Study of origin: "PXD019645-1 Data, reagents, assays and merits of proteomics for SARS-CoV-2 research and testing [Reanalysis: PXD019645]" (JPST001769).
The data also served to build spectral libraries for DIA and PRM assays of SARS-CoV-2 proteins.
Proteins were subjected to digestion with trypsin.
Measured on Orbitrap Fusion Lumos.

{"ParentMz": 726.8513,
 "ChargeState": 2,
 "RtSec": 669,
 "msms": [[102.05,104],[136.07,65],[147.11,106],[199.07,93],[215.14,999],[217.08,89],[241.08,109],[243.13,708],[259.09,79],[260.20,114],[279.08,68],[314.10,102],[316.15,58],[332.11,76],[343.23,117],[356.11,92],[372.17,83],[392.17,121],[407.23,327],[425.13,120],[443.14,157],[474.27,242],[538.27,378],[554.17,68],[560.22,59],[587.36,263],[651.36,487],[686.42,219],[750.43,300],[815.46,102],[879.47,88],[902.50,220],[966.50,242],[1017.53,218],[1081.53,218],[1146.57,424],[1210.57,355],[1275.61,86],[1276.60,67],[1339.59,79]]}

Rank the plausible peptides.
1. IEEDSEVLMM[+15.9949]IK	firm, 98%

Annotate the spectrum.
215.14 a2+
243.13 b2+
651.36 y5+
1146.57 y10-CH4SO+
538.27 y4+
1210.57 y10+
407.23 y3+
750.43 y6+
587.36 y5-CH4SO+
966.50 y8+
474.27 y4-CH4SO+
902.50 y8-CH4SO+
686.42 y6-CH4SO+
1017.53 y9-CH4SO+
1081.53 y9+
392.17 int LMM[+15.9949]
343.23 y3-CH4SO+
260.20 y2+
241.08 int EE-H2O
147.11 y1+
102.05 Imm-E
314.10 int EDS-H2O
815.46 y7-CH4SO+
199.07 int SE-H2O
217.08 int SE
879.47 y7+
1275.61 y11-CH4SO+
372.17 b3+
259.09 int EE
332.11 int EDS
279.08 int MM[+15.9949]
316.15 int SEV

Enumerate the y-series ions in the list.
y1, y2, y3, y4, y5, y6, y7, y8, y9 and y10.

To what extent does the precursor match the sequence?
A theoretical m/z of 726.8517 puts the error at -0.5 ppm.